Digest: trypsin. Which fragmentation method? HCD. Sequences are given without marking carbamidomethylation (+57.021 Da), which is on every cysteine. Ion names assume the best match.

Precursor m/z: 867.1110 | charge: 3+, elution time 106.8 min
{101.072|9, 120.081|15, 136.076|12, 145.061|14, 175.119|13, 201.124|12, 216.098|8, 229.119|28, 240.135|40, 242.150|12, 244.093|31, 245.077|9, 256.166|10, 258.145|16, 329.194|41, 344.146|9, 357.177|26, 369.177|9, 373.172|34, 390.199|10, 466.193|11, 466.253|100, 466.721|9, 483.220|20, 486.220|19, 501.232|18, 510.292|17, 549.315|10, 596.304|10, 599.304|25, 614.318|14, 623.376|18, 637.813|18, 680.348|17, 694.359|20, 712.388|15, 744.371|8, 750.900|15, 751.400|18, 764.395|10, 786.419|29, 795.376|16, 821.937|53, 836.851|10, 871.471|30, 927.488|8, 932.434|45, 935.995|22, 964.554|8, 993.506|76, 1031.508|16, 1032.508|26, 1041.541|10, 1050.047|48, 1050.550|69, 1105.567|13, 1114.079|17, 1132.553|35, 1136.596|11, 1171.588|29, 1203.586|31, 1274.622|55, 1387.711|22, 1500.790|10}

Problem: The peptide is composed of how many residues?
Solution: Number of residues: 25.

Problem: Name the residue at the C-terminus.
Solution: Arginine [R].

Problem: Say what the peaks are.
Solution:
  175.119 y1
  329.194 y3
  466.253 y4
  680.348 y6
  795.376 y7
  932.434 y8
  466.721 y8^2
  1031.508 y9
  1132.553 y10
  1203.586 y11
  1274.622 y12
  637.813 y12^2
  1387.711 y13
  694.359 y13^2
  1500.790 y14
  750.900 y14^2
  786.419 y15^2
  821.937 y16^2
  871.471 y17^2
  935.995 y18^2
  993.506 y19^2
  1050.047 y20^2
  1114.079 y21^2
  1171.588 y22^2
  145.061 b2
  258.145 b3
  373.172 b4
  501.232 b5
  614.318 b6
  927.488 y18-NH3^2
  1041.541 y20-NH3^2
  1105.567 y21-NH3^2
  240.135 b3-H2O
  483.220 b5-H2O
  596.304 b6-H2O
  201.124 internal-SL
  216.098 internal-DQ-CO
  229.119 internal-LD
  242.150 internal-QL
  244.093 internal-DQ
  245.077 internal-DE
  256.166 internal-AAL
  344.146 internal-DEV
  357.177 internal-LDQ
  486.220 internal-QLDE
  101.072 imm(Q)
  751.400 y14^2 M+1
  1050.550 y20^2 M+1

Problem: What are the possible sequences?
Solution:
  GSLDQLDEVAALIAATVHDVDHPGR, 0.99

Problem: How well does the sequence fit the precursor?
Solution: From the calculated m/z, 867.1085, an error of +2.8 ppm follows.

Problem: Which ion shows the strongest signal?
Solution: Ion y4 is the peak at m/z 466.253: the last 4 residues (HPGR), charge 1+.

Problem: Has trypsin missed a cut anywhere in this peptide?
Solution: None were missed.